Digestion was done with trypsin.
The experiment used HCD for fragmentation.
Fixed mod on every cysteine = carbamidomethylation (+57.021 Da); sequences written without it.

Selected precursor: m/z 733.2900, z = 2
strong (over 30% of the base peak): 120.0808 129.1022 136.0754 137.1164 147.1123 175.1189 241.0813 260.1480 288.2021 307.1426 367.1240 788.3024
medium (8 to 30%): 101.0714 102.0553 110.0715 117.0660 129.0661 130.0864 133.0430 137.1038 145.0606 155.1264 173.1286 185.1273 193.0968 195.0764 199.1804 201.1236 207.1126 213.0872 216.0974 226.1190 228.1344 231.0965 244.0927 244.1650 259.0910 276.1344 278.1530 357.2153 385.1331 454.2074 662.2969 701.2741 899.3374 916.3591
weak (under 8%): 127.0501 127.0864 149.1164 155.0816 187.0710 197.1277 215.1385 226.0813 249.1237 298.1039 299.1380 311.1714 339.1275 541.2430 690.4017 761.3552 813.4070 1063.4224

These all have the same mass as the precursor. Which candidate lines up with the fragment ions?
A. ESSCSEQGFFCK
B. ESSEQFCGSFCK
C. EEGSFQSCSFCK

Answer C: EEGSFQSCSFCK. Count of matched b and y ions: 3 for A, 4 for B and 9 for C.

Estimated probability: 0.99
Explained peaks:
147.1123,y1
307.1426,y2
454.2074,y3
541.2430,y4
701.2741,y5
788.3024,y6
916.3591,y7
1063.4224,y8
259.0910,b2
129.1022,y1-H2O
130.0864,y1-NH3
899.3374,y7-NH3
241.0813,b2-H2O
298.1039,b3-H2O
385.1331,b4-H2O
102.0553,a1
231.0965,a2
101.0714,immonium Q
120.0808,immonium F
133.0430,immonium C(cam)